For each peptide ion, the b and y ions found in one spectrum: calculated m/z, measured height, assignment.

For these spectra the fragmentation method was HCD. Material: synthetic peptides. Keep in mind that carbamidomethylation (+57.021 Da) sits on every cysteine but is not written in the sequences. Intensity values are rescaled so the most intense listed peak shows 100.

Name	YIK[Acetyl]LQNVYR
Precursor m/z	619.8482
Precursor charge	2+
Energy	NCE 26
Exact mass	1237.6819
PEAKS
<962.5418, 100> [y7]
<792.4363, 80> [y6]
<447.2602, 61> [b3]
<481.7745, 61> [y7++]
<679.3522, 54> [y5]
<277.1547, 23> [b2]
<551.2936, 21> [y4]
<538.3166, 20> [y8++]
<338.1823, 16> [y2]
<560.3442, 9> [b4]
<175.1190, 8> [y1]
<437.2507, 6> [y3]
<688.4028, 3> [b5]
<901.5142, 3> [b7]
<1075.6259, 3> [y8]
<802.4457, 2> [b6]
$$$$

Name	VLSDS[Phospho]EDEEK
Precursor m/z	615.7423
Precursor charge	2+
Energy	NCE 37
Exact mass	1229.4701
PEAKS
<213.1598, 100> [b2]
<520.2249, 69> [y4]
<1018.3248, 62> [y8]
<147.1128, 61> [y1]
<649.2675, 56> [y5]
<276.1554, 54> [y2]
<405.1980, 47> [y3]
<816.2659, 28> [y6]
<1131.4089, 10> [y9]
$$$$

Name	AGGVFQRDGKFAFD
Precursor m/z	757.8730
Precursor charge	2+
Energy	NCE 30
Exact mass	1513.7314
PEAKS
<617.8200, 100> [b12++]
<582.3015, 87> [b11++]
<1016.5272, 50> [b10]
<281.1132, 46> [y2]
<691.3542, 44> [b13++]
<831.4108, 28> [b8]
<1230.5902, 26> [y10]
<285.1557, 25> [b4]
<508.7672, 22> [b10++]
<186.0873, 21> [b3]
<615.7988, 18> [y10++]
<1163.5956, 18> [b11]
<888.4323, 16> [b9]
<1234.6327, 15> [b12]
<722.3544, 13> [y13++]
<1083.5217, 12> [y9]
<716.3839, 11> [b7]
<432.2242, 10> [b5]
<627.3137, 10> [y5]
<693.8437, 9> [y12++]
<499.2187, 8> [y4]
<684.3351, 8> [y6]
<955.4632, 8> [y8]
<352.1503, 7> [y3]
<560.2827, 6> [b6]
<665.3329, 6> [y11++]
<129.0659, 3> [b2]
<799.3621, 3> [y7]
$$$$

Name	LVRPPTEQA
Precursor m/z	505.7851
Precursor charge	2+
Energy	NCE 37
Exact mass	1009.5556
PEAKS
<793.4567, 100> [b7]
<369.2609, 85> [b3]
<664.4141, 50> [b6]
<798.4105, 42> [y7]
<642.3093, 25> [y6]
<213.1598, 19> [b2]
<218.1135, 14> [y2]
<466.3136, 11> [b4]
<897.4789, 11> [y8]
<921.5153, 6> [b8]
<397.2320, 5> [b7++]
<545.2566, 5> [y5]
<233.6604, 4> [b4++]
<332.7107, 4> [b6++]
<282.1868, 2> [b5++]
<461.2613, 2> [b8++]
<347.1561, 1> [y3]
$$$$

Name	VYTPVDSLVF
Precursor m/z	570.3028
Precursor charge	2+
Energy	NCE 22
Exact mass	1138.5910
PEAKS
<166.0863, 100> [y1]
<875.4509, 47> [b8]
<974.5193, 41> [b9]
<265.1547, 21> [y2]
<263.1390, 10> [b2]
<762.3668, 10> [b7]
<364.1867, 9> [b3]
<776.4189, 8> [y7]
<877.4666, 5> [y8]
<560.3079, 2> [b5]
$$$$

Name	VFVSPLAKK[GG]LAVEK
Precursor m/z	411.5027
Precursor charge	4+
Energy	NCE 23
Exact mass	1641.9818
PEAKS
<649.3956, 100> [y11++]
<605.8795, 94> [y10++]
<404.2554, 58> [y10+++]
<500.8111, 50> [y8++]
<247.1441, 39> [b2]
<557.3531, 16> [y9++]
<433.2661, 15> [y11+++]
<515.3117, 11> [y13+++]
<698.9297, 10> [y12++]
<375.2238, 8> [y3]
<530.2973, 8> [b5]
<446.2609, 7> [y4]
<466.2889, 7> [y12+++]
<147.1128, 5> [y1]
<276.1554, 5> [y2]
<465.2926, 4> [y7++]
<346.2125, 3> [b3]
<559.3450, 3> [y5]
<801.4828, 3> [y6]
<188.1155, 1> [y3++]
<634.8899, 1> [b11++]
<643.3813, 1> [b6]
<1000.6149, 1> [y8]
$$$$

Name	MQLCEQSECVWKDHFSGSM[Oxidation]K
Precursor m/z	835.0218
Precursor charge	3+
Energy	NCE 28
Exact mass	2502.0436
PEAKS
<260.1064, 100> [b2]
<1122.4796, 86> [y18++]
<1065.9375, 50> [y17++]
<373.1904, 25> [b3]
<985.9222, 25> [y16++]
<857.3716, 20> [y14++]
<749.3343, 18> [y12++]
<921.4009, 16> [y15++]
<809.3610, 9> [y7]
<525.2337, 7> [y5]
<672.3021, 7> [y6]
<924.3880, 5> [y8]
<1238.5623, 5> [y10]
<147.1128, 2> [y1]
<813.8556, 2> [y13++]
<1052.4829, 2> [y9]
$$$$

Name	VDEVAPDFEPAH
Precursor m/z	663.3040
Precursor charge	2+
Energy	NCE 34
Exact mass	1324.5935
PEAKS
<324.1666, 100> [y3]
<344.1452, 85> [b3]
<156.0768, 71> [y1]
<215.1026, 53> [b2]
<812.3574, 46> [y7]
<883.3945, 19> [y8]
<406.6823, 11> [y7++]
<600.2776, 11> [y5]
<227.1139, 9> [y2]
<715.3046, 9> [y6]
<443.2137, 7> [b4]
<453.2092, 5> [y4]
<982.4629, 4> [y9]
<442.2009, 2> [y8++]
<514.2507, 2> [b5]
<1111.5055, 1> [y10]
<1226.5323, 1> [y11]
$$$$

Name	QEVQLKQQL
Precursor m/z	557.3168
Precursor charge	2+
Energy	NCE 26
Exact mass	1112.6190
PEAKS
<516.3140, 100> [y4]
<856.5251, 90> [y7]
<629.3981, 80> [y5]
<258.1085, 77> [b2]
<757.4567, 73> [y6]
<357.1768, 51> [b3]
<491.7694, 36> [b8++]
<132.1019, 25> [y1]
<260.1605, 25> [y2]
<427.7402, 21> [b7++]
<854.4730, 21> [b7]
<388.2191, 20> [y3]
<598.3195, 18> [b5]
<428.7662, 15> [y7++]
<485.2354, 15> [b4]
<726.4145, 13> [b6]
<379.2320, 11> [y6++]
<985.5677, 10> [y8]
<363.7109, 2> [b6++]
$$$$

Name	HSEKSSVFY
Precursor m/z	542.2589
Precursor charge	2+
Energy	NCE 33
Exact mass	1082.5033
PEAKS
<329.1496, 100> [y2]
<182.0812, 62> [y1]
<755.3682, 47> [b7]
<225.0982, 35> [b2]
<482.2358, 18> [b4]
<354.1408, 17> [b3]
<656.2998, 15> [b6]
<946.4517, 14> [y8]
<378.1878, 13> [b7++]
<902.4366, 12> [b8]
<451.7220, 11> [b8++]
<569.2678, 10> [b5]
<328.6536, 5> [b6++]
<859.4196, 5> [y7]
<730.3770, 4> [y6]
<285.1375, 3> [b5++]
<602.2820, 3> [y5]
$$$$

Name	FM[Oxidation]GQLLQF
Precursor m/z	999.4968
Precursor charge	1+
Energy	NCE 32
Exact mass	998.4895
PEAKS
<480.1911, 100> [b4]
<295.1111, 76> [b2]
<593.2752, 71> [b5]
<706.3593, 33> [b6]
<352.1326, 23> [b3]
<294.1448, 18> [y2]
<834.4178, 8> [b7]
<407.2289, 5> [y3]
$$$$

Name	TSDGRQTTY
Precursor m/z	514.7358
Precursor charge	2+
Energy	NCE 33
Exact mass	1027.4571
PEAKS
<840.3846, 100> [y7]
<182.0812, 62> [y1]
<725.3577, 42> [y6]
<927.4166, 37> [y8]
<189.0870, 31> [b2]
<746.3428, 27> [b7]
<283.1288, 24> [y2]
<847.3904, 23> [b8]
<645.2951, 13> [b6]
<517.2365, 5> [b5]
<668.3362, 4> [y5]
$$$$

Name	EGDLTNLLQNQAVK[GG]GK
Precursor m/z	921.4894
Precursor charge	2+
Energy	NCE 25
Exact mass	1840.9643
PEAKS
<1099.6218, 100> [y9]
<986.5378, 90> [y8]
<446.2722, 78> [y3]
<858.4792, 63> [y7]
<204.1343, 57> [y2]
<1326.7488, 38> [y11]
<743.3570, 37> [b7]
<1212.7059, 33> [y10]
<545.3406, 28> [y4]
<302.0983, 25> [b3]
<616.3777, 25> [y5]
<856.4411, 23> [b8]
<1427.7965, 18> [y12]
<714.4019, 17> [y12++]
<516.2300, 16> [b5]
<630.2729, 15> [b6]
<744.4363, 14> [y6]
<770.9439, 13> [y13++]
<1396.7067, 13> [b13]
<984.4996, 11> [b9]
<1638.8446, 10> [b14]
<828.4574, 9> [y14++]
<415.1823, 7> [b4]
<147.1128, 6> [y1]
<1098.5426, 6> [b10]
<663.8781, 5> [y11++]
<1226.6012, 5> [b11]
<1297.6383, 5> [b12]
<819.9259, 4> [b14++]
$$$$